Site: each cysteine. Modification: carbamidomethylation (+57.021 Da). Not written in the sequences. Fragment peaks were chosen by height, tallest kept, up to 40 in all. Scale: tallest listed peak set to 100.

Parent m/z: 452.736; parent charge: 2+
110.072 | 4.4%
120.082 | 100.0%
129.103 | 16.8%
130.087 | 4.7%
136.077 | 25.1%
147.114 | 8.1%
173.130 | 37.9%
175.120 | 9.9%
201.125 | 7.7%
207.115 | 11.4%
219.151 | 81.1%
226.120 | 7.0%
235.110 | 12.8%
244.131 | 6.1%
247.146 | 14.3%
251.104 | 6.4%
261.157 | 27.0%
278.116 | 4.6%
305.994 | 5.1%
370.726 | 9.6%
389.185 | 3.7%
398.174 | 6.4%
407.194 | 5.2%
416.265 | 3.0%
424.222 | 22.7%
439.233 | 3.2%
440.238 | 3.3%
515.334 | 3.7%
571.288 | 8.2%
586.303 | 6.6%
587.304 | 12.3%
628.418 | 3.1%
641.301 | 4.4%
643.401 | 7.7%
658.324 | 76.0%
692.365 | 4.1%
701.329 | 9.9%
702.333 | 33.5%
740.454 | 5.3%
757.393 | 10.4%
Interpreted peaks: 147.114 = y1 +K, 261.157 = y2 +N, 424.222 = y3 +Y, 571.288 = y4 +F, 658.324 = y5 +S, 757.393 = y6 +V, 247.146 = b2 +FV, 129.103 = y1-H2O, 130.087 = y1-NH3, 244.131 = y2-NH3, 407.194 = y3-NH3, 641.301 = y5-NH3, 219.151 = a2, 207.115 = int(SF-CO), 235.110 = int(SF), 278.116 = int(YN), 398.174 = int(SFY), 120.082 = imm(F), 136.077 = imm(Y)
Assignment: FVSFYNK (99%)
Modified residues: none | Elemental formula: C45H61N9O11 | Theoretical neutral mass: 903.4491 Da | Explained intensity: 70% | From protein: Nucleolysin TIAR (TIAL1, Q01085) | Protein positions: 142-148 | Neutral mass: 903.457 Da

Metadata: Sample: Homo sapiens. Fragmentation: HCD.